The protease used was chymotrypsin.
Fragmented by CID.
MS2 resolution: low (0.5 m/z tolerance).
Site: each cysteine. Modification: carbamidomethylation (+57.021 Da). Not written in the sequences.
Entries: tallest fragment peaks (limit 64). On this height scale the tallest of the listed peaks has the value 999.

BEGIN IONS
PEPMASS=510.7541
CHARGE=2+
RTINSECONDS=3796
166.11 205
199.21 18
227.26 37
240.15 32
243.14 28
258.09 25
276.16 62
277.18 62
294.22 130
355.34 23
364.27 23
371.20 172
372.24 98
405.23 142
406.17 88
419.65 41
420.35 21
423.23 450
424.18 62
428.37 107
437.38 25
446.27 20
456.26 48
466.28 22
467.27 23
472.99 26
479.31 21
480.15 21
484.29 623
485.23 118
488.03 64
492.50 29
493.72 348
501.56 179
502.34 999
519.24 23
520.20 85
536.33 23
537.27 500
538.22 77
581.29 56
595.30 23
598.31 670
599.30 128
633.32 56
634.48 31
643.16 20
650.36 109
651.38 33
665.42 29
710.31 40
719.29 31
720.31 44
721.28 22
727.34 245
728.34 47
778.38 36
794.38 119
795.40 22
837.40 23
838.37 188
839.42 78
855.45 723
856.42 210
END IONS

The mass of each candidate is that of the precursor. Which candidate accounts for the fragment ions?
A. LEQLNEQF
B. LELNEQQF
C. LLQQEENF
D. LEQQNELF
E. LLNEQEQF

The answer is A.

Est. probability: 99%
Peak identities: y1 at 166.11 | y2 at 294.22 | y3 at 423.23 | y4 at 537.27 | y5 at 650.36 | y6 at 778.38 | b2 at 243.14 | b3 at 371.20 | b4 at 484.29 | b5 at 598.31 | b6 at 727.34 | b7 at 855.45 | y2-H2O at 276.16 | y2-NH3 at 277.18 | y3-H2O at 405.23 | y4-H2O at 519.24 | y4-NH3 at 520.20 | y5-NH3 at 633.32 | b4-H2O at 466.28 | b4-NH3 at 467.27 | b5-NH3 at 581.29 | b6-NH3 at 710.31 | b7-H2O at 837.40 | b7-NH3 at 838.37 | a4 at 456.26 | prec-H2O++ at 501.56 | y3 iso1 at 424.18 | b4 iso1 at 485.23 | y4 iso1 at 538.22 | b5 iso1 at 599.30 | y5-NH3 iso1 at 634.48 | y5 iso1 at 651.38 | b6 iso1 at 728.34 | b7-NH3 iso1 at 839.42 | b7 iso1 at 856.42